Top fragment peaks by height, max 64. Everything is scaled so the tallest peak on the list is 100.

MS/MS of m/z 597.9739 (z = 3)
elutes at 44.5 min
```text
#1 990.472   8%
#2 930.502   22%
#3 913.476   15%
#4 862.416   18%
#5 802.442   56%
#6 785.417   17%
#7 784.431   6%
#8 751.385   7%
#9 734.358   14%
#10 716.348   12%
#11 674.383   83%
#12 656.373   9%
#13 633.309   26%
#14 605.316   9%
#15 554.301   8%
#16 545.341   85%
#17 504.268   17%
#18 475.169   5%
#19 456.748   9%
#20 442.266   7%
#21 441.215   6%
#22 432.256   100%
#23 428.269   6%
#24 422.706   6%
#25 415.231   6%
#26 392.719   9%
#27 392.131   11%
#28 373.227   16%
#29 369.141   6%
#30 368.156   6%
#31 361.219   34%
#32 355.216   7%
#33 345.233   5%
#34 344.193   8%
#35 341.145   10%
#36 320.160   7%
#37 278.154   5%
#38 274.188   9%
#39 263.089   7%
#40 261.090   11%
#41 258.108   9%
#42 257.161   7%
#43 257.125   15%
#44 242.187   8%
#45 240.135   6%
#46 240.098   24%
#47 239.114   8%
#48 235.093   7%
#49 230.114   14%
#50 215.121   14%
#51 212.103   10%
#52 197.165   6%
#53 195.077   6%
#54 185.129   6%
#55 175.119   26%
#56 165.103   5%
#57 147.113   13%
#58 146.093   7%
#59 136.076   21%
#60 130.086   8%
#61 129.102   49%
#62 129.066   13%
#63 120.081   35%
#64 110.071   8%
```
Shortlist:
1. KIMMETQQQEIASVR: 0.99
Chemical formula: C74H130N22O25S2 | Calculated mass: 1790.9019 Da | Intensity explained: 74% | Bond coverage: 13 of 14 | Source protein: Synaptonemal complex protein 3 (SYCP3, Q8IZU3) | Location: 214-228 | Organism: Homo sapiens
Matched peaks: 175.119 [y1]; 185.129 [int IA]; 212.103 [int TQ-18]; 230.114 [int TQ]; 235.093 [int MM-28]; 240.098 [int QE-18]; 242.187 [b2]; 257.125 [int QQ]; 257.161 [y2-17]; 258.108 [int QE]; 261.090 [int ME]; 263.089 [int MM]; 274.188 [y2]; 344.193 [y3-17]; 345.233 [a3]; 355.216 [b3-18]; 361.219 [y3]; 373.227 [b3]; 392.131 [int MME]; 392.719 [y7-18^2+]; 415.231 [y4-17]; 422.706 [b7-18^2+]; 432.256 [y4]; 456.748 [y8-18^2+]; 504.268 [b4]; 545.341 [y5]; 605.316 [a5]; 633.309 [b5]; 656.373 [y6-18]; 674.383 [y6]; 716.348 [b12^2+]; 734.358 [b6]; 784.431 [y7-18]; 785.417 [y7-17]; 802.442 [y7]; 862.416 [b7]; 913.476 [y8-17]; 930.502 [y8]; 990.472 [b8]

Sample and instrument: The sample was prepared from Homo sapiens. Experimental condition: clinical group: histologically normal; time: adult; material: testis; extract: basic reversed-phase peptide fractionation; method: basic reversed-phase fractionation, LTQ Orbitrap Elite; fraction: 04. Digestion enzyme: trypsin. How were the ions fragmented? By HCD.